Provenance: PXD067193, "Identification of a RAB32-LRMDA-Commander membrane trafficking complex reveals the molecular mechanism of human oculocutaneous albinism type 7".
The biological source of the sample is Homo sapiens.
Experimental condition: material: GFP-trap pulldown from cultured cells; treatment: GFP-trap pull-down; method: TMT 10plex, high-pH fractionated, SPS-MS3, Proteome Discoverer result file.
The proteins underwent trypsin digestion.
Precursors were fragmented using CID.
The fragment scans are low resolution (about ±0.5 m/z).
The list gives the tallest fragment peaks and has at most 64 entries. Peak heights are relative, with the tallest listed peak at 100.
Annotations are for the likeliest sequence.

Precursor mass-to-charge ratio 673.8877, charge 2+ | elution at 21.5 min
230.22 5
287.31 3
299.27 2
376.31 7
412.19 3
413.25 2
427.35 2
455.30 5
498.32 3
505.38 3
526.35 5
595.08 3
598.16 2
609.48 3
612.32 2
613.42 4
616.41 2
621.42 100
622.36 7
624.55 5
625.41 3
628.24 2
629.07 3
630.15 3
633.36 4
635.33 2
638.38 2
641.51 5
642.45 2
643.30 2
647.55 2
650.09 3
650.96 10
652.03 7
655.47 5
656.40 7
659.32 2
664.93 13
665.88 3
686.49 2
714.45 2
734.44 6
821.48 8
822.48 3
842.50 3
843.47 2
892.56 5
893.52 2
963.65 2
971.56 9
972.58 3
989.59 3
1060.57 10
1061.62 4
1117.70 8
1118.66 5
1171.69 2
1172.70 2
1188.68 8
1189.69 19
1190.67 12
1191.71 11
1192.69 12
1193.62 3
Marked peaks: 376.31 = y(1), 505.38 = y(2), 633.36 = y(3), 734.44 = y(4), 821.48 = y(5), 892.56 = y(6), 1060.57 = y(8), 287.31 = b(1), 455.30 = b(3), 526.35 = b(4), 613.42 = b(5), 714.45 = b(6), 842.50 = b(7), 971.56 = b(8), 616.41 = y(3)-NH3, 427.35 = a(3), 498.32 = a(4), 664.93 = p-H2O^2, 822.48 = y(5) M+1, 843.47 = b(7) M+1, 893.52 = y(6) M+1, 972.58 = b(8) M+1, 1061.62 = y(8) M+1
Top hit: (tmt)-GPAASTQEK(tmt), very high
Mods: a TMT 6/10/11-plex tag on the N-terminus and a TMT 6/10/11-plex tag on K9
Precursor mass error: +0.1 ppm
Matched intensity: 28%
Cleavages seen: 7 of 8
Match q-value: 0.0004
Protein's organism: Homo sapiens
Precursor neutral mass: 1345.761 Da
Order not shown by the fragments: P2-A3